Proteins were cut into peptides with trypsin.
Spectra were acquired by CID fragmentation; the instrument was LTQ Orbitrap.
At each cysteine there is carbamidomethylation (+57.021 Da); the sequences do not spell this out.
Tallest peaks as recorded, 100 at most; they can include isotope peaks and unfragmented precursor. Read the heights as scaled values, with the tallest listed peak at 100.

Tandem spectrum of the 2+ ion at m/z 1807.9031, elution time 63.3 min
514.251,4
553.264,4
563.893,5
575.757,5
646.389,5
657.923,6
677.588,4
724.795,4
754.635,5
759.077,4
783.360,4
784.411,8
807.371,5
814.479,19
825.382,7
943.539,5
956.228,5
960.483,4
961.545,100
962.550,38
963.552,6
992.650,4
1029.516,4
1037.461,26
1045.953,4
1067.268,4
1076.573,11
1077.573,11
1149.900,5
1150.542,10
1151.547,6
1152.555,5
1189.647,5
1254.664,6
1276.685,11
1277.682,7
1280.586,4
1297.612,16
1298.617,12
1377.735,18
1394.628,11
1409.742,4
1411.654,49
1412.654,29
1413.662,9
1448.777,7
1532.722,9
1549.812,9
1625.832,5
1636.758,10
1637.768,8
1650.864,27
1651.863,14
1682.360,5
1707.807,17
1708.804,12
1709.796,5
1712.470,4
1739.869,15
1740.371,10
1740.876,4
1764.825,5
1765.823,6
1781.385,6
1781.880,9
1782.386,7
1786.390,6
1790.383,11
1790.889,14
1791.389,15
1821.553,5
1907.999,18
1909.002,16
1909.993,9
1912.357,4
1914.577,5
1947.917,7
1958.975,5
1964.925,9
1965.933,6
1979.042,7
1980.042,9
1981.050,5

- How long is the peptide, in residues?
  34 amino acid residues.

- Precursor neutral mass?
  Neutral mass: 3613.792 Da; formula: (m/z − 1.00728) × 2.

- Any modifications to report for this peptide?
  Negative.

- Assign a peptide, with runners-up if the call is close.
  HNIGQTSSPDIFNPQAGSITTATSLDFPALSWLK
Confidence in the match: very strong, 99%

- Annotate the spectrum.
  646.389 [y5], 807.371 [b8-H2O], 814.479 [y7], 825.382 [b8], 943.539 [y8-H2O], 961.545 [y8], 962.550 [y8+i], 963.552 [y8+2i], 1037.461 [b10], 1076.573 [y9], 1077.573 [y9+i], 1150.542 [b11], 1151.547 [b11+i], 1152.555 [b11+2i], 1189.647 [y10], 1276.685 [y11], 1277.682 [y11+i], 1280.586 [b12-NH3], 1297.612 [b12], 1298.617 [b12+i], 1377.735 [y12], 1394.628 [b13-NH3], 1411.654 [b13], 1412.654 [b13+i], 1413.662 [b13+2i], 1448.777 [y13], 1549.812 [y14], 1636.758 [b15], 1637.768 [b15+i], 1650.864 [y15], 1651.863 [y15+i], 1682.360 [y32^2], 1707.807 [b16], 1708.804 [b16+i], 1709.796 [b16+2i], 1764.825 [b17], 1765.823 [b17+i], 1907.999 [y18], 1909.002 [y18+i], 1909.993 [y18+2i], 1947.917 [b19-NH3], 1964.925 [b19], 1965.933 [b19+i], 1979.042 [y19], 1980.042 [y19+i], 1981.050 [y19+2i]